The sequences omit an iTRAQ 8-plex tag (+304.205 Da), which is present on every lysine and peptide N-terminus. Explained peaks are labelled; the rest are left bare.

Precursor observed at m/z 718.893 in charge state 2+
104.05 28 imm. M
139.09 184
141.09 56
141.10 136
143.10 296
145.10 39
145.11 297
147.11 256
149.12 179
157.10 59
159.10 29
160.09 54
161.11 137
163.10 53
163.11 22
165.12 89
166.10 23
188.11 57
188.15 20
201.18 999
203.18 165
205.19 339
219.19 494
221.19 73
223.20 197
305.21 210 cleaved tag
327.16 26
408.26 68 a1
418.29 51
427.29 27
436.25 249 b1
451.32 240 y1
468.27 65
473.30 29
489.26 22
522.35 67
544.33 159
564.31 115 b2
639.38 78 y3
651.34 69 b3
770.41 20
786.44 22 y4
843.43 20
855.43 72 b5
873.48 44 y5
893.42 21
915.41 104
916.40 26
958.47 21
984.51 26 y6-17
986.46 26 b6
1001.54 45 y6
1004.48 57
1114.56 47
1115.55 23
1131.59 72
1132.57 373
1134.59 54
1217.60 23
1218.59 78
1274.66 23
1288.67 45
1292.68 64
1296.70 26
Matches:
- MQSFGMK, probability 99%
Molecular formula: C49[13C]14H105N15[15N]2O16S2; Theoretical neutral mass: 1435.7777 Da; Intensity explained: 18%; Bonds covered: 6 of 6; Measured neutral mass: 1435.771 Da; Residues whose order the peaks leave open: none

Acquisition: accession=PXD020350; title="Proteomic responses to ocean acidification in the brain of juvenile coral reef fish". Organism(s): Acanthochromis polyacanthus. Recorded for this sample: material: whole brain; time: juvenile, 5 weeks old; extract: protein, tryptic peptides, SCX fractionated; mixed channels: control and elevated CO2 (short-term, long-term, inter-generational) for sensitive and tolerant parental phenotypes. Digest: trypsin. Spectrometer: Q Exactive HF.